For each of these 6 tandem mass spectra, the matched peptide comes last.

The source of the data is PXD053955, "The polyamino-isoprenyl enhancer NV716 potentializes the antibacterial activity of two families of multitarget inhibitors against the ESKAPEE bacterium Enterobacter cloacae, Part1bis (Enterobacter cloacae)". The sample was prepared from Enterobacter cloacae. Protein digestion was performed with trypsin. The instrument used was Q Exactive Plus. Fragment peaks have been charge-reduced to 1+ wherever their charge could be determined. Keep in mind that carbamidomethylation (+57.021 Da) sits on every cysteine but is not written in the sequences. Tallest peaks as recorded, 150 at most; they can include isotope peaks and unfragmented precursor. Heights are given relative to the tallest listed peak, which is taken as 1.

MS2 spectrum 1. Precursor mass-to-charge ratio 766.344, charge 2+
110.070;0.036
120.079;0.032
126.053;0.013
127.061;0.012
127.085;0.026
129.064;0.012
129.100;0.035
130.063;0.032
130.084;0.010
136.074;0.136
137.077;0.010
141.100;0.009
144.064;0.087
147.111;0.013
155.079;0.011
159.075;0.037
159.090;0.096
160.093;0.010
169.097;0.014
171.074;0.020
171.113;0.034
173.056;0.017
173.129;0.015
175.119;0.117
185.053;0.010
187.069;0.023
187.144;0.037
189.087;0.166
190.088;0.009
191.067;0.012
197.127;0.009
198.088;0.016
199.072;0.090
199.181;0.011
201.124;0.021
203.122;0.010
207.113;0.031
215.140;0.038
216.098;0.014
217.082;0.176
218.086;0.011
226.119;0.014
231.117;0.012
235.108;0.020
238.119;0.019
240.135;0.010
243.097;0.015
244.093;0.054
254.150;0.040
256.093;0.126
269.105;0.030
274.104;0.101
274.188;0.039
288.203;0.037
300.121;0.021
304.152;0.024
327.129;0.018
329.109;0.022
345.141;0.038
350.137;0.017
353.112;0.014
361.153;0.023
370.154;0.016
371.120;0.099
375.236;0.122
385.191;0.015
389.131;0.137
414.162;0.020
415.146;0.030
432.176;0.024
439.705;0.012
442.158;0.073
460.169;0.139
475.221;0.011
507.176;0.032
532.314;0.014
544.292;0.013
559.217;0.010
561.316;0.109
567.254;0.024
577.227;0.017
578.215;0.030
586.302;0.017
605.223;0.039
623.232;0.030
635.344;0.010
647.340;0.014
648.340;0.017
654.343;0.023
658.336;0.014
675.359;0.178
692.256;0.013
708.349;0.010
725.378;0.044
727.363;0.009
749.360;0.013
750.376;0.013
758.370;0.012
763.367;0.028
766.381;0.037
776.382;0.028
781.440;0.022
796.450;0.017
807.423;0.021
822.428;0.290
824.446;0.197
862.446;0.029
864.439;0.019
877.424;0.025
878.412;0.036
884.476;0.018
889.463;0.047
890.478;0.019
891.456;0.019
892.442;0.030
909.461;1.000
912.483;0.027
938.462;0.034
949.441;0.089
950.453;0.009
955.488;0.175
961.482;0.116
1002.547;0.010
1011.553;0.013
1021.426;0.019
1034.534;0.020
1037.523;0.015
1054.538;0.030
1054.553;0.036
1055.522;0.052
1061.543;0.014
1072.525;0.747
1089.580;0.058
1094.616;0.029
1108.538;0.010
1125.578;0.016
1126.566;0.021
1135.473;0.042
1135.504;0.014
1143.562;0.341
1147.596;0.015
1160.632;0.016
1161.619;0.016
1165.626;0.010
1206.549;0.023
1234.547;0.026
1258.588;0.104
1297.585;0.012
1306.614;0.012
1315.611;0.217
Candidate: DTGDAYSFNWSIR (secure)
Observed mass: 1530.673 Da
Residues whose order the peaks leave open: D1-T2
Fragment assignments: 120.079 imm F; 136.074 imm Y; 137.077 imm Y 13C; 159.075 internal-TG; 159.090 imm W; 160.093 imm W 13C; 173.056 internal-GD; 173.129 internal-SI-CO; 175.119 y1; 189.087 a2; 199.072 b2-H2O; 201.124 internal-SI; 207.113 internal-AY-CO; 217.082 b2; 218.086 b2 13C; 235.108 internal-AY; 244.093 internal-GDA; 256.093 b3-H2O; 274.104 b3; 288.203 y2; 345.141 internal-TGDA; 350.137 internal-DAY; 371.120 b4-H2O; 375.236 y3; 389.131 b4; 432.176 a5; 442.158 b5-H2O; 460.169 b5; 544.292 y4-NH3; 561.316 y4; 605.223 b6-H2O; 623.232 b6; 658.336 y5-NH3; 675.359 y5; 692.256 b7-H2O; 822.428 y6; 891.456 y7-H2O; 892.442 y7-NH3; 909.461 y7; 1072.525 y8; 1143.562 y9; 1258.588 y10; 1315.611 y11

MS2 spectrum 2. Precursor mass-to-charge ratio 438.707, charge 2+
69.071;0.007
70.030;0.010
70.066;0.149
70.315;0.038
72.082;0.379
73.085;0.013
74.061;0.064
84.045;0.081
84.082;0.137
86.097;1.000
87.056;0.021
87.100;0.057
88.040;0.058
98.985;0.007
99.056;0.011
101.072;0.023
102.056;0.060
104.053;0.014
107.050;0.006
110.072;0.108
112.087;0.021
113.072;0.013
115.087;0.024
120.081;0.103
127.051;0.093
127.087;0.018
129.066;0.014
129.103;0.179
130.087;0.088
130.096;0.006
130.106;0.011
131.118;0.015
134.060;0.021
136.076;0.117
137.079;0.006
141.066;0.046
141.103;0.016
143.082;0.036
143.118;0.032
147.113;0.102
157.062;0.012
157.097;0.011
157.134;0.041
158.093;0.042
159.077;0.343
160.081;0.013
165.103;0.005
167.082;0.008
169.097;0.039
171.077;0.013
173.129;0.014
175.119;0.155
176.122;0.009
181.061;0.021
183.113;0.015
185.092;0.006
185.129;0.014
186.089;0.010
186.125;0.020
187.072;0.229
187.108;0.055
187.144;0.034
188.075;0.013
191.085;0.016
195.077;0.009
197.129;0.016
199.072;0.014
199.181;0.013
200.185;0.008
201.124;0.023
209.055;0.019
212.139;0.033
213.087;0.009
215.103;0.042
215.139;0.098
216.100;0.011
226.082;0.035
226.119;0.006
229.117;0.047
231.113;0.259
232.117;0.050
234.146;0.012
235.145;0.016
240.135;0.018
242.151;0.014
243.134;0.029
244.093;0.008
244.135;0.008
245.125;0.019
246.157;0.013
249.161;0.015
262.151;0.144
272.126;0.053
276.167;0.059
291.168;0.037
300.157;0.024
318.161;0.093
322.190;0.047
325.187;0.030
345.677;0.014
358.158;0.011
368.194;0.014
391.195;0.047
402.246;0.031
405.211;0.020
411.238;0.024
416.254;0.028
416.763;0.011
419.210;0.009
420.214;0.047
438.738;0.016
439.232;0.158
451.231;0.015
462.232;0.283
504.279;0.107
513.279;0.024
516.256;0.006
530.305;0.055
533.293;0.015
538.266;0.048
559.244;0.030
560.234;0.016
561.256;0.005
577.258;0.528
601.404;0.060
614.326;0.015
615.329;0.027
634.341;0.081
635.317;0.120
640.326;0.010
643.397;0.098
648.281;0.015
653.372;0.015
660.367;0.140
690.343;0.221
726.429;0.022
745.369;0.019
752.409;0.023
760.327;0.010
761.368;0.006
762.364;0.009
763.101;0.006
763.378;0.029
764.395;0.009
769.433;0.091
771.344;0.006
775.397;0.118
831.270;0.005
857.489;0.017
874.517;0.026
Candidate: DALDAESR (secure)
Protein's organism: Enterobacter cloacae
Observed mass: 875.399 Da
Residues whose order the peaks leave open: D1-A2
Fragment assignments: 84.045 imm E-H2O; 86.097 imm L/I; 87.100 imm L/I 13C; 88.040 a1; 102.056 imm E; 112.087 imm R-NH3; 157.134 internal-AL-CO; 158.093 y1-NH3; 159.077 a2; 160.081 a2 13C; 175.119 y1; 176.122 y1 13C; 185.129 internal-AL; 187.072 b2; 188.075 b2 13C; 201.124 internal-LD-CO; 229.117 internal-LD; 245.125 y2-NH3; 262.151 y2; 300.157 b3; 345.677 y6 2+; 391.195 y3; 462.232 y4; 559.244 y5-H2O; 560.234 y5-NH3; 577.258 y5; 690.343 y6

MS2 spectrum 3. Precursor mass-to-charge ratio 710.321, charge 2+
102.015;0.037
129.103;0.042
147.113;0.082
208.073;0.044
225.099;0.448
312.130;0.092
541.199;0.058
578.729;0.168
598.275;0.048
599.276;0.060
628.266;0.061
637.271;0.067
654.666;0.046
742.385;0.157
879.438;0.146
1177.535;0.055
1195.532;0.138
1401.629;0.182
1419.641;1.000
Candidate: SHSNDHGASHGSVK (probable)
Observed mass: 1418.627 Da
Residues whose order the peaks leave open: S1-H2, N4-D5, G7-V13
Fragment assignments: 129.103 y1-H2O; 147.113 y1; 225.099 b2; 312.130 b3; 541.199 b5; 578.729 b12-H2O 2+; 598.275 y12 2+; 628.266 b13-H2O 2+; 637.271 b13 2+; 742.385 y8; 879.438 y9; 1177.535 y12-H2O; 1419.641 precursor

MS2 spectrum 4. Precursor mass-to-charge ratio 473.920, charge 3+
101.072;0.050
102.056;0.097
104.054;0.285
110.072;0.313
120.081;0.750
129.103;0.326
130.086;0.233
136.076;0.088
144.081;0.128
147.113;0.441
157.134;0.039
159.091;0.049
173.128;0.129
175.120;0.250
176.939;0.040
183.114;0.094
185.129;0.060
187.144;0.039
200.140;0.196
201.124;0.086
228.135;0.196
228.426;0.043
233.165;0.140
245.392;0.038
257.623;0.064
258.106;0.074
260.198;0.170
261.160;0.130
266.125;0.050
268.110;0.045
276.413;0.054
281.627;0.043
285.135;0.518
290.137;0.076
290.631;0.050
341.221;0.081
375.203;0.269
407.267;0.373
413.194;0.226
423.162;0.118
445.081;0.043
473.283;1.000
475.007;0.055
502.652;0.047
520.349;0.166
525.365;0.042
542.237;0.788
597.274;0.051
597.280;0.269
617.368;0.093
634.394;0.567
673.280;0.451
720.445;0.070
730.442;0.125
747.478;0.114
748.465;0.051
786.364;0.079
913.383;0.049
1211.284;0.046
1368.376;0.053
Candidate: FHQEMLNLFLK (secure)
Observed mass: 1418.738 Da
Residues whose order the peaks leave open: F1-H2
Fragment assignments: 101.072 imm Q; 102.056 imm E; 104.054 imm M; 110.072 imm H; 120.081 imm F; 129.103 y1-H2O; 130.086 y1-NH3; 147.113 y1; 200.140 internal-LN-CO; 228.135 internal-LN; 233.165 internal-LF-CO; 260.198 y2; 261.160 internal-LF; 266.125 internal-HQ; 285.135 b2; 341.221 internal-LNL; 375.203 internal-NLF; 407.267 y3; 413.194 b3; 520.349 y4; 542.237 b4; 617.368 y5-NH3; 634.394 y5; 673.280 b5; 747.478 y6; 786.364 b6

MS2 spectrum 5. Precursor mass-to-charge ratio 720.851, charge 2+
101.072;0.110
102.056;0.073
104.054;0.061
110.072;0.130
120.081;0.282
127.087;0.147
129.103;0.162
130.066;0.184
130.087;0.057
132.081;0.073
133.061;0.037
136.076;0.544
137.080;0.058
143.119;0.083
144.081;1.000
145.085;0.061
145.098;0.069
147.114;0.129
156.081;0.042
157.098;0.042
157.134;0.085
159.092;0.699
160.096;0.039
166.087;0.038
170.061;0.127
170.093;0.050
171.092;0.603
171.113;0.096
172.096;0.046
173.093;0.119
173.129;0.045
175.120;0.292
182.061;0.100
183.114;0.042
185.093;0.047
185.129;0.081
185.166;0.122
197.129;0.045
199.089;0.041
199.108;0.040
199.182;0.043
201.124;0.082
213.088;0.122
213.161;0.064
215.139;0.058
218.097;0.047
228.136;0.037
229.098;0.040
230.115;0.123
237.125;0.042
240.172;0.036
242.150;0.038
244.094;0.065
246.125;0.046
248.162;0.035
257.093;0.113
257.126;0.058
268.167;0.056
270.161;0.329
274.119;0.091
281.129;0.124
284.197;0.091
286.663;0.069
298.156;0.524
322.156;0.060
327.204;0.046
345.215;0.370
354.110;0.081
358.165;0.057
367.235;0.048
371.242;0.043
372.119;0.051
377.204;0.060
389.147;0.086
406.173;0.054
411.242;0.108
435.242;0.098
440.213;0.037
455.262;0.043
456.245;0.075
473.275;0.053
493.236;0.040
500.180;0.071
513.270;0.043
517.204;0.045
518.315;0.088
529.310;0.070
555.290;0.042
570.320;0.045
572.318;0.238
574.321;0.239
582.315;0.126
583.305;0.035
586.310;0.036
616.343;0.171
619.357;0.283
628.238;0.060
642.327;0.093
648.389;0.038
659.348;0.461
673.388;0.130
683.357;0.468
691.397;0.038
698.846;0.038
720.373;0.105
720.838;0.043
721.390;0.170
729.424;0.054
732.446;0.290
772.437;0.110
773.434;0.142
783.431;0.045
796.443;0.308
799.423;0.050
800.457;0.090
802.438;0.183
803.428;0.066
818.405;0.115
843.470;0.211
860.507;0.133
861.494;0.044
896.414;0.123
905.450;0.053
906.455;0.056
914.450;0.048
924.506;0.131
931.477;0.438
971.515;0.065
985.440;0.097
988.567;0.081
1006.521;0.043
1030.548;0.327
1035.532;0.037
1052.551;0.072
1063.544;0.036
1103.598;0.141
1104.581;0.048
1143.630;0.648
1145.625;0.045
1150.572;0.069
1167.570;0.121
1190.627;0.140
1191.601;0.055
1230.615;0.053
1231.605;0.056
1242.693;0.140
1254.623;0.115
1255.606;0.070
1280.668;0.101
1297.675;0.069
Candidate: WSDQQLTFLM[Oxidation]R (secure)
Observed mass: 1439.687 Da
Residues whose order the peaks leave open: none
Fragment assignments: 101.072 imm Q; 104.054 imm M; 120.081 imm F; 159.092 imm W; 160.096 imm W 13C; 175.120 y1; 246.125 a2; 274.119 b2; 322.156 y2; 371.242 y3-CH4SO; 389.147 b3; 435.242 y3; 500.180 b4-NH3; 517.204 b4; 518.315 y4-CH4SO; 582.315 y4; 619.357 y5-CH4SO; 628.238 b5-NH3; 683.357 y5; 732.446 y6-CH4SO; 796.443 y6; 860.507 y7-CH4SO; 924.506 y7; 988.567 y8-CH4SO; 1035.532 y8-NH3; 1052.551 y8; 1150.572 y9-NH3; 1190.627 y10-CH4SO; 1254.623 y10

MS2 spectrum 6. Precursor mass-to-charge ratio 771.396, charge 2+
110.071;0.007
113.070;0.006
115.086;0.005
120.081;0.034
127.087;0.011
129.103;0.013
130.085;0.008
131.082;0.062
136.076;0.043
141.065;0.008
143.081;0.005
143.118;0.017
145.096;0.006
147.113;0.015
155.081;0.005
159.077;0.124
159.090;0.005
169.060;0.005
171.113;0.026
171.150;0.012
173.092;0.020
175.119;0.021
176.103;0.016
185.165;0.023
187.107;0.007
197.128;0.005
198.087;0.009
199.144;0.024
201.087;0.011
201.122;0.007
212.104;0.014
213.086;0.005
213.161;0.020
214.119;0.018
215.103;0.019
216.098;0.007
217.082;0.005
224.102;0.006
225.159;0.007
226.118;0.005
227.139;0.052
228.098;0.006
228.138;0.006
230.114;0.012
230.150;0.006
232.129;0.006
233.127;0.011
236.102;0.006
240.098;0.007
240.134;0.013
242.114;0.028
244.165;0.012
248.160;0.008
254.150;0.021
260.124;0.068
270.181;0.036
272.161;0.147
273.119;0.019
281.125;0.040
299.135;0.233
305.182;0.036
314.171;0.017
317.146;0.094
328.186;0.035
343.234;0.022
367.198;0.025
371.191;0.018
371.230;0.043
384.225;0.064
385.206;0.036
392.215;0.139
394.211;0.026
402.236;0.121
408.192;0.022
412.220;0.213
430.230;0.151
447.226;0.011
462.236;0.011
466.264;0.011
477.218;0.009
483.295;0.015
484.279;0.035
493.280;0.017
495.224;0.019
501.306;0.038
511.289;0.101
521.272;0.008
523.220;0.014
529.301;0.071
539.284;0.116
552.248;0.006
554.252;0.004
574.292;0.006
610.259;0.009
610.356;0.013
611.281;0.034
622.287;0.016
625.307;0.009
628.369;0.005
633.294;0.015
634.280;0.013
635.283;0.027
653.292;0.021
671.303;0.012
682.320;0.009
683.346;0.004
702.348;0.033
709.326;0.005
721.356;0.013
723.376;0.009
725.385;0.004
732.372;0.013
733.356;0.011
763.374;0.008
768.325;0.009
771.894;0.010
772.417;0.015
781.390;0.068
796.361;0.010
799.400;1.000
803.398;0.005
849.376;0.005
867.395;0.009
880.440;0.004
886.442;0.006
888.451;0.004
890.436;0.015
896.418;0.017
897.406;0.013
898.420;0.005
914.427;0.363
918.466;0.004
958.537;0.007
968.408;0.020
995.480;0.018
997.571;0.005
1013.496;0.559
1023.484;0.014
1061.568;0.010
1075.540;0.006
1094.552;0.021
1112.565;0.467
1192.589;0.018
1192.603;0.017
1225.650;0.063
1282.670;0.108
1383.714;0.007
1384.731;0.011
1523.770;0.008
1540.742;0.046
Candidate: SATGLVVDPYFSGTK (secure)
Protein's organism: Enterobacter cloacae
Observed mass: 1540.777 Da
Residues whose order the peaks leave open: S1-A2
Fragment assignments: 120.081 imm F; 129.103 y1-H2O; 130.085 y1-NH3; 131.082 a2; 136.076 imm Y; 141.065 b2-H2O; 143.118 internal-GL-CO; 145.096 internal-AT-CO; 147.113 y1; 155.081 internal-AT-H2O; 159.077 b2; 171.113 internal-GL; 171.150 internal-VV-CO; 173.092 internal-AT; 185.165 internal-LV-CO; 187.107 internal-VD-CO; 199.144 internal-VV; 212.104 internal-ATG-H2O; 213.086 internal-DP; 213.161 internal-LV; 215.103 internal-VD; 230.114 internal-ATG; 230.150 y2-H2O; 232.129 a3; 242.114 b3-H2O; 248.160 y2; 254.150 internal-TGL-H2O; 260.124 b3; 270.181 internal-GLV; 272.161 internal-TGL; 299.135 b4-H2O; 305.182 y3; 314.171 internal-VVD; 317.146 b4; 371.230 internal-TGLV; 392.215 y4; 402.236 a5; 408.192 internal-PYF; 412.220 b5-H2O; 430.230 b5; 495.224 internal-PYFS; 501.306 a6; 511.289 b6-H2O; 521.272 y5-H2O; 523.220 internal-DPYF; 529.301 b6; 539.284 y5; 552.248 internal-PYFSG; 610.356 b7-H2O; 628.369 b7; 653.292 internal-PYFSGT; 702.348 y6; 725.385 b8-H2O; 781.390 y7-H2O; 799.400 y7; 896.418 y8-H2O; 897.406 y8-NH3; 914.427 y8; 995.480 y9-H2O; 1013.496 y9; 1094.552 y10-H2O; 1112.565 y10; 1225.650 y11; 1282.670 y12; 1383.714 y13